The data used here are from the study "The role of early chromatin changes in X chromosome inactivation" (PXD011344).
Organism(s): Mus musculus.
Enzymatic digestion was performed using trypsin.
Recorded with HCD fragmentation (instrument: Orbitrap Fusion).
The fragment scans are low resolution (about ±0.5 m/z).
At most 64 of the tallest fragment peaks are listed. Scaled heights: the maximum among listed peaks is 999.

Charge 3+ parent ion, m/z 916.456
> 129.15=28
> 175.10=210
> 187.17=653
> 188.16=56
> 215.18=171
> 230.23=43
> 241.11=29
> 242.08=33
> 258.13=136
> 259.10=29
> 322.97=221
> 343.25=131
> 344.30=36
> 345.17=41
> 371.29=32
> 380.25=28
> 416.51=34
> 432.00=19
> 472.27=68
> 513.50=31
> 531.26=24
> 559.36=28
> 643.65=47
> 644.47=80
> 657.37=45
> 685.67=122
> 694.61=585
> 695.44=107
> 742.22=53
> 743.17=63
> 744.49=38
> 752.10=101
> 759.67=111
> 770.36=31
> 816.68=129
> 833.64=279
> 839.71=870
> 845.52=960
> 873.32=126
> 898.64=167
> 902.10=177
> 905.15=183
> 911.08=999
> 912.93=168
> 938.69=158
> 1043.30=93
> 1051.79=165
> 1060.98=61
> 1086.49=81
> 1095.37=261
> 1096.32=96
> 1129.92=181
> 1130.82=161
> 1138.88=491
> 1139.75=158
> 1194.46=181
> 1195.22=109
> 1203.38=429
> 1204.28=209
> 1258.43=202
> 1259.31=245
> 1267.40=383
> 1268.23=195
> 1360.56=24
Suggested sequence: TIQESSNLNEEDTGVTNRDLISRR, 99%
Formula: C110H187N37O45 | Calculated monoisotopic mass: 2746.3482 Da | Intensity explained: 48% | From protein: Rho GTPase-activating protein 21 (Arhgap21, Q6DFV3) | Taxon: Mus musculus | Stretches of unproven order: T1-I2, N7-L8, N9-E10, T13-R18, L20-R23
Explained peaks:
ion	m/z
y1	175.10
a2	187.17
b2	215.18
y5 2+	322.97
b3	343.25
y6 2+	380.25
b4	472.27
y4-H2O	513.50
b5	559.36
y5	644.47
y12 2+	694.61
y13 2+	752.10
y14 2+	816.68
y22 3+ or a8	845.52
b8	873.32
y7-NH3	898.64
y18 2+	1051.79
y19 2+	1095.37
y20 2+	1138.88
y21 2+	1203.38
y22 2+	1267.40
b12	1360.56